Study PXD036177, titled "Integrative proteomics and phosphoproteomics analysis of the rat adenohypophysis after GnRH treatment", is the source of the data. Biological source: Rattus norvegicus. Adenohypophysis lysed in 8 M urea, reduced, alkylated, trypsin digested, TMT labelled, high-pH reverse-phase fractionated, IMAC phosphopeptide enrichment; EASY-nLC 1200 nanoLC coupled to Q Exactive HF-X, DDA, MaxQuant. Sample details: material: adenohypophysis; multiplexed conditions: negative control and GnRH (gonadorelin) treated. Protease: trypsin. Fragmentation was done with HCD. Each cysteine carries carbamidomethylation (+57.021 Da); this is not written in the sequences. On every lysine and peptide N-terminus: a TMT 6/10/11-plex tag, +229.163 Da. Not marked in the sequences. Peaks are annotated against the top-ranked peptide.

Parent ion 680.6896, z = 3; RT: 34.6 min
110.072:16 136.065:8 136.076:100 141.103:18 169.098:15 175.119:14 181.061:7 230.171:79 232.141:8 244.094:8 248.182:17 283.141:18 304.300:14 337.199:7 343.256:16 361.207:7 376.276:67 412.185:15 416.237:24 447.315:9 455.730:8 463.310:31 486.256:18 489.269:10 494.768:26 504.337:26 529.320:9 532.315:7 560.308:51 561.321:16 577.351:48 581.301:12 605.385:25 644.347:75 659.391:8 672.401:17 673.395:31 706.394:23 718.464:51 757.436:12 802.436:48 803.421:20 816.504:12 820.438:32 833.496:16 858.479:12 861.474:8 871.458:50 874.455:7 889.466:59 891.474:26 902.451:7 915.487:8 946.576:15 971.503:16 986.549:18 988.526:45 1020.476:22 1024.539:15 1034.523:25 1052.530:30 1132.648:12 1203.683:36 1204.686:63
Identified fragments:
mz,ion
376.276,y1 +K
463.310,y2 +S
577.351,y3 +N
706.394,y4 +E
820.438,y5 +N
891.474,y6 +A
988.526,y7 +P
494.768,y7^2
361.207,b1 +M
489.269,b2 +Q
560.308,b3 +A
673.395,b4 +L
802.436,b5 +E
889.466,b6 +S
1052.530,b7 +Y
874.455,y6-NH3
971.503,y7-NH3
486.256,y7-NH3^2
871.458,b6-H2O
1034.523,b7-H2O
532.315,a3
861.474,a6
1024.539,a7
141.103,int(PA-CO)
169.098,int(PA)
244.094,int(NE)
283.141,int(PAN)
412.185,int(PANE)
136.076,imm. Y
230.171,whole tag
Proposed peptide: MQALESYPANENSK, high
Modifications: only the fixed ones | Monoisotopic mass: 2039.0399 Da | Mass error: +3.4 ppm | Bond coverage: 13 of 13 | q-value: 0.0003 | Source protein: mRNA cap guanine-N(7) methyltransferase (Rnmt, Q5U2U7) | Position in protein: 400-413 | Species: Rattus norvegicus | Measured neutral mass: 2039.047 Da
Apparently also in the isolation window: GELDLTGAK [z=2] - b2 416.237, y2 447.315, y3 504.337, b3 529.320, y4 605.385, b4 644.347, y5 718.464, y6 833.496, b6 858.479, y7 946.576